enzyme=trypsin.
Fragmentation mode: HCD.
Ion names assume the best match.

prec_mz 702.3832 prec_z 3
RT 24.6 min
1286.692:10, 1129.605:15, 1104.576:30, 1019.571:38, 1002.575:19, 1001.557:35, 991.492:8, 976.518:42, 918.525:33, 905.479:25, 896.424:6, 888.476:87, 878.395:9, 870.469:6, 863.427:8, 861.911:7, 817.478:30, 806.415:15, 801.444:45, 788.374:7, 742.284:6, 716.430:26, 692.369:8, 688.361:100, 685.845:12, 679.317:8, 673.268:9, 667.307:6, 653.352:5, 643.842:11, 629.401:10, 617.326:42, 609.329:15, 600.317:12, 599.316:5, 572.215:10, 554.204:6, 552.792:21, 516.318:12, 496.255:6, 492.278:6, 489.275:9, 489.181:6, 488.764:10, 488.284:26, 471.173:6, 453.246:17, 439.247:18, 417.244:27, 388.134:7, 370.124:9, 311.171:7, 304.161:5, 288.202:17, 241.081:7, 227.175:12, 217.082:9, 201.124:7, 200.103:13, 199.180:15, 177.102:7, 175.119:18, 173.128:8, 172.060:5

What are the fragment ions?
175.119 [y1 +R] | 288.202 [y2 +L] | 417.244 [y3 +Q[Deamidated]] | 488.284 [y4 +A] | 617.326 [y5 +E] | 688.361 [y6 +A] | 801.444 [y7 +L] | 888.476 [y8 +S] | 1001.557 [y9 +L] | 227.175 [b2 +IL] | 692.369 [b6] | 806.415 [b7 +N] | 905.479 [b8 +V] | 453.246 [b8^2] | 976.518 [b9 +A] | 488.764 [b9^2] | 1104.576 [b10 +Q] | 552.792 [b10^2] | 609.329 [b11^2 +L] | 599.316 [y5-H2O] | 870.469 [y8-H2O] | 492.278 [y9-H2O^2] | 1286.692 [b12-H2O] | 643.842 [b12-H2O^2] | 199.180 [a2] | 173.128 [int LS-CO] | 200.103 [int AQ] | 201.124 [int LS]

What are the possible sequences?
ILEAHQNVAQLSLAEAQ[Deamidated]LR - 99%

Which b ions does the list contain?
b2, b6, b7, b8, b9, b10 and b11.

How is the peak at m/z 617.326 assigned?
The peak at m/z 617.326 belongs to y5, i.e. the last 5 residues (EAQLR), charge 1+.

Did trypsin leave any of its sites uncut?
Count: 0.